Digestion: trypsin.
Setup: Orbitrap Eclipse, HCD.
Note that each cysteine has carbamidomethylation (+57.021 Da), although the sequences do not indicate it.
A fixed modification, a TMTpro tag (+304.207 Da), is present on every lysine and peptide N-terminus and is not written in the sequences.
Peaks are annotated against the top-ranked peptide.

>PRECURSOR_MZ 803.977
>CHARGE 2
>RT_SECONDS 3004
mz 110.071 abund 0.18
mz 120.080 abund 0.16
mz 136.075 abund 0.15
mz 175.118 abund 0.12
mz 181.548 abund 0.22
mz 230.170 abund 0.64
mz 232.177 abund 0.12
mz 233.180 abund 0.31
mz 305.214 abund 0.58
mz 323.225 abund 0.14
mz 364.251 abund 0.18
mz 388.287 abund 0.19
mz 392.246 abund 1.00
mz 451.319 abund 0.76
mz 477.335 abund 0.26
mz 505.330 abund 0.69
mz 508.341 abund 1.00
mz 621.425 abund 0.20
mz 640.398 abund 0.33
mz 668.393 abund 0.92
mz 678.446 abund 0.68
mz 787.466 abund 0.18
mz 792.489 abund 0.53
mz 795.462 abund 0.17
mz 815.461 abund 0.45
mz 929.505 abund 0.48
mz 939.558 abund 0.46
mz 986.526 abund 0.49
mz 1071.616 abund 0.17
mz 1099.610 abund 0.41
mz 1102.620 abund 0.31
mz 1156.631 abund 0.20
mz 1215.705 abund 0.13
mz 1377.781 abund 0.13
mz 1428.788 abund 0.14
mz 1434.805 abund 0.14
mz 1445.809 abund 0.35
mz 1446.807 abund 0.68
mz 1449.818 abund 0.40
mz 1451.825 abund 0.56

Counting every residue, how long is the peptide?
9 residues.

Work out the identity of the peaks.
y1 at 451.319, y2 at 508.341, y3 at 621.425, y4 at 678.446, y5 at 792.489, y6 at 939.558, y7 at 1102.620, y8 at 1215.705, b1 at 392.246, b2 at 505.330, b3 at 668.393, b4 at 815.461, b5 at 929.505, b6 at 986.526, b7 at 1099.610, b8 at 1156.631, a1 at 364.251, a2 at 477.335, a3 at 640.398, a4 at 787.466, a7 at 1071.616, precursor-NH3++ at 795.462, Imm-F at 120.080, Imm-Y at 136.075, cleaved tag at 305.214

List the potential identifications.
SLYFNGLGK
Match confidence: confident
Could also be: none in contention

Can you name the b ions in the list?
b1, b2, b3, b4, b5, b6, b7 and b8.

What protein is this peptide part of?
Reelin (Reln, Q60841), residues 1483 to 1491.